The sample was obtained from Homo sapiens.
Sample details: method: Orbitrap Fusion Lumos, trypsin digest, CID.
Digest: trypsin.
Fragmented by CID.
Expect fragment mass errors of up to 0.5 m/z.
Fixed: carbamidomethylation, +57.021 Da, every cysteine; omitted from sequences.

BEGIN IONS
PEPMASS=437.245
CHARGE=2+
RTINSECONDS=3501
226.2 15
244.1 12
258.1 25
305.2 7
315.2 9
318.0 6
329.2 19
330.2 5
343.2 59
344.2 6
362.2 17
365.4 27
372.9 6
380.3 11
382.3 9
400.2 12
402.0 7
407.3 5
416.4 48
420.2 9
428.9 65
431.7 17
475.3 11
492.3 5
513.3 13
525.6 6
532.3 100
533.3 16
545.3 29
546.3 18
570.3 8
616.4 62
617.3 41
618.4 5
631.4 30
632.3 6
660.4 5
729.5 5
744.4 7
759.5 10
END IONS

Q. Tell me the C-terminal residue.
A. Histidine (H).

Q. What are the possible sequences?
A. SGIAYILH, probability 0.95

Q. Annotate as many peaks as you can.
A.
b3: 258.1
b4: 329.2
y6²⁺: 365.4
y3: 382.3
b5: 492.3
y4: 545.3
y5: 616.4
y6: 729.5

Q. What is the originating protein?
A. Low-density lipoprotein receptor-related protein 2 (LRP2, P98164), residues 952 to 959.

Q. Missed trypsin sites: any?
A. Missed sites: 0.

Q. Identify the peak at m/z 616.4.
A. m/z: 616.4 | Ion: y5 | Description: the last 5 residues (AYILH), charge 1+

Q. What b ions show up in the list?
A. b3, b4 and b5.